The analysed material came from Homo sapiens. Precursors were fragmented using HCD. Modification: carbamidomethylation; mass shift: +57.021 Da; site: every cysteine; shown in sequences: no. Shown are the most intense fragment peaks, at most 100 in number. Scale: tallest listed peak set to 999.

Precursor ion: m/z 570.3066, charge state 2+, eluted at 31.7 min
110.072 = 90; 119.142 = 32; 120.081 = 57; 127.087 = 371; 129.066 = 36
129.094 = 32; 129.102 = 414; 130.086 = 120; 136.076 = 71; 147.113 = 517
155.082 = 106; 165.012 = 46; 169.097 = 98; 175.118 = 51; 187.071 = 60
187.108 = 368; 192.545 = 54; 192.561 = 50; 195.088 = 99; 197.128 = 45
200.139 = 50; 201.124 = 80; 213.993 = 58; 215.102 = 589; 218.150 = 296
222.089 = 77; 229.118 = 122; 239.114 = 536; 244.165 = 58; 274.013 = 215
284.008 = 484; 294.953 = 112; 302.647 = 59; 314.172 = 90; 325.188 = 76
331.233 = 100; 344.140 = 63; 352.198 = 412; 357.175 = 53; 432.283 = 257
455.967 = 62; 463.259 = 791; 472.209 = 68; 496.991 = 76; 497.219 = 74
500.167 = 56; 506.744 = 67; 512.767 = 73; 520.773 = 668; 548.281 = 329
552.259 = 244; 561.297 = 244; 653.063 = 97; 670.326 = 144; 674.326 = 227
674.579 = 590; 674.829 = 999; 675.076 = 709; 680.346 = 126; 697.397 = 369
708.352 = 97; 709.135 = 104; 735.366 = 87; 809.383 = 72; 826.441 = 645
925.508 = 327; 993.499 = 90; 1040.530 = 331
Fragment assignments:
ion	m/z
y8²⁺	463.259
y9²⁺	520.773
y7	826.441
b2	215.102
internal HT	239.114
y1	147.113
y1-H2O	129.102
internal HTL	352.198
y6	697.397
a2	187.108
y9	1040.530
y8	925.508
y2	218.150
y4	432.283
parent-H2O²⁺	561.297
internal VE	229.118
y1-NH3	130.086
y3	331.233
b9	993.499
b3	314.172
imm. H	110.072
y2-NH3	201.124
b7	809.383
internal VEQ	357.175
y2-H2O	200.139
Best hit: VDVEQHTLAK
Certainty: very high, 99%
Mods: none; Chemical formula: C49H82N14O17; Monoisotopic mass: 1138.5982 Da; Error: +0.4 ppm; Intensity explained: 53%; Backbone bonds with an ion: 8 of 9; Neutral mass: 1138.599 Da